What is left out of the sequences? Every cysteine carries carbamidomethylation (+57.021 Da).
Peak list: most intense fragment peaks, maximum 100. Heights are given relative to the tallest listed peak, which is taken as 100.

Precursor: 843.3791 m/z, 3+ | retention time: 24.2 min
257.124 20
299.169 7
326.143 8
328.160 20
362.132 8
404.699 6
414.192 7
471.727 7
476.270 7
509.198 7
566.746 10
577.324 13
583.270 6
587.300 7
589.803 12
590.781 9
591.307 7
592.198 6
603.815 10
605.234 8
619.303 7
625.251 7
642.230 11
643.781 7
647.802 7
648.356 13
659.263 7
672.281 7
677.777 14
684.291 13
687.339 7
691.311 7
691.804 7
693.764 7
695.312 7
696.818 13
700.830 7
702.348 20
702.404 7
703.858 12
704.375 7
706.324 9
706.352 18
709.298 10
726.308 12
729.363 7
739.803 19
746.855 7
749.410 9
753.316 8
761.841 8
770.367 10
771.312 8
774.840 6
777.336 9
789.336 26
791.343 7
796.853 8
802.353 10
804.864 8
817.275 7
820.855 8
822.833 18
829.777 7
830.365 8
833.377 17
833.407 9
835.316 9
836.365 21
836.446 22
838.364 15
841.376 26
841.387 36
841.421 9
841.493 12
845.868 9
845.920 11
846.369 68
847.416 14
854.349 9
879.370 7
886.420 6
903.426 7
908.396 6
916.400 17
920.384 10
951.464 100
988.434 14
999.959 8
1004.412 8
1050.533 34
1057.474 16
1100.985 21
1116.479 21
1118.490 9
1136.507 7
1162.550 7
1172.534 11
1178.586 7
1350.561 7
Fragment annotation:
- 476.270: y4
- 577.324: y5 +T
- 648.356: y6 +A
- 749.410: y7 +T
- 836.446: y8 +S
- 951.464: y9 +D
- 1050.533: y10 +V
- 1178.586: y11 +Q
- 589.803: y11²⁺
- 999.959: y18²⁺
- 1057.474: y19²⁺ +D
- 1100.985: y20²⁺ +S
- 1136.507: y21²⁺ +A
- 257.124: b3 +ANA
- 328.160: b4 +A
- 659.263: b7 +SDE
- 916.400: b9 +KE
- 1116.479: b11 +AE
- 1350.561: b13 +SM[Oxidation]
- 739.803: b14²⁺ +Q
- 789.336: b15²⁺ +V
- 642.230: b7-NH3
- 1118.490: b22-NH3²⁺
Assignment: ANAASDEKEAESM[Oxidation]QVDSTATTVEK 99%
PTMs: oxidation on M13 | Formula: C100H166N28O46S | Monoisotopic mass: 2527.1232 Da | Precursor mass error: -3.0 ppm | Cleavages seen: 15 of 23 | Precursor neutral mass: 2527.115 Da | Order taken from the database: A1-A3, K8-E9, A10-E11, S12-M13, T21-K24

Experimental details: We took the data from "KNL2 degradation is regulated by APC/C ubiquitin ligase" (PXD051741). Organism(s): Arabidopsis thaliana. Sample conditions: extract: IgG bead affinity purification, in-gel tryptic digest. Digestion enzyme: trypsin. Instrument used: maXis.